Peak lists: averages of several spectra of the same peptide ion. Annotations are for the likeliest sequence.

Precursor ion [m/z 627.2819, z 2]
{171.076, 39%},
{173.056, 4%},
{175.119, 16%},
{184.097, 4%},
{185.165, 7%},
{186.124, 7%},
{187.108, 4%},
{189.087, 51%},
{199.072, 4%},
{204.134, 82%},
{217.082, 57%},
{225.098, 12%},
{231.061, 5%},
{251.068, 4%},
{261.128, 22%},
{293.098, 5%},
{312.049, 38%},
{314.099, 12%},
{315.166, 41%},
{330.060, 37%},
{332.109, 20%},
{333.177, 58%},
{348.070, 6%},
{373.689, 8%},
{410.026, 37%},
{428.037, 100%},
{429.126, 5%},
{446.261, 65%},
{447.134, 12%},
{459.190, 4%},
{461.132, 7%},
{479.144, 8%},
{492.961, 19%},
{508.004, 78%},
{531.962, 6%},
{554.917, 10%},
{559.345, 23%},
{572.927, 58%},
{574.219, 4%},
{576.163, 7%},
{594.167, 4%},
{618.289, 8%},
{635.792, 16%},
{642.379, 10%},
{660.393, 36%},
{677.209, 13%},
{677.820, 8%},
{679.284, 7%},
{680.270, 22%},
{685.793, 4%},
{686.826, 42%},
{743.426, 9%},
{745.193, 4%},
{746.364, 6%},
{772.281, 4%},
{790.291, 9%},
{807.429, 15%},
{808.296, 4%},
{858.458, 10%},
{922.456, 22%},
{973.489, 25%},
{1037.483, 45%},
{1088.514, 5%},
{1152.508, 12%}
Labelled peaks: y_2 (204.134), y_4 (446.261), y_3 (333.177), b_2 (217.082), a_2 (189.087), y_9 (1037.483), y_3-H2O (315.166), y_6 (660.393), y_9-CH4SO (973.489), y_5 (559.345), y_8 (922.456), b_3 (332.109), y_7 (807.429), b_6-H2O (677.209), y_10 (1152.508), b_4 (447.134), b_3-H2O (314.099), y_8-CH4SO (858.458), y_6-H2O (642.379), y_7-CH4SO (743.426), b_7-H2O (790.291), int DDM[+15.9949]T (479.144), y_2-H2O (186.124), b_5-H2O (576.163), y_10-CH4SO (1088.514), b_4-H2O (429.126), int DD (231.061), b_5 (594.167), b_2-H2O (199.072), b_7 (808.296), y_2-NH3 (187.108)
Best hit: TDDDM[+15.9949]TIIEGK
Confidence: 99%
Modified residues: oxidation on M5 | Chemical formula: C50H84N12O23S | Cleavages seen: 9 of 10 | Organism: Escherichia coli | Order not fixed by the main ion series: G10-K11

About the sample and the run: Material from Escherichia coli was analysed. Acquired with HCD fragmentation.